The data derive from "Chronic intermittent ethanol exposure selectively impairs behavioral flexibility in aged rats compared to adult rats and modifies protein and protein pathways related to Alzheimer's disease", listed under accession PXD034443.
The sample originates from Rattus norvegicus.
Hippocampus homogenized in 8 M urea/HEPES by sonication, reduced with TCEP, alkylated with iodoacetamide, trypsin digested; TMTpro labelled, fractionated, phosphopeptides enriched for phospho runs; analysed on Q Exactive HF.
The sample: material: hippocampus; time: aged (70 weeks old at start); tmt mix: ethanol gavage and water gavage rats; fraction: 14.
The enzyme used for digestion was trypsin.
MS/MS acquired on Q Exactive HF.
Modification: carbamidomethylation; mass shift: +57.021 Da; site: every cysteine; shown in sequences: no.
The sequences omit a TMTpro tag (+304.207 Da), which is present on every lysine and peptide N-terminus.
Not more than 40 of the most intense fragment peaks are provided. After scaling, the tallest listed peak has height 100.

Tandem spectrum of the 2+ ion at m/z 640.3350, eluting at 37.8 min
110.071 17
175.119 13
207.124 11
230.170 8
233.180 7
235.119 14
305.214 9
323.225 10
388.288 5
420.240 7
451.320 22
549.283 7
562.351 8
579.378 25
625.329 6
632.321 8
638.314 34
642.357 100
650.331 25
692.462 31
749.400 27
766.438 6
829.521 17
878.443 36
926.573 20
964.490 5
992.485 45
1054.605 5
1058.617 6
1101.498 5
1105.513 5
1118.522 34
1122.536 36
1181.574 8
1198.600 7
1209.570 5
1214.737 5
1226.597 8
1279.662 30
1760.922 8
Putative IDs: no confident match
Observed mass: 1278.655 Da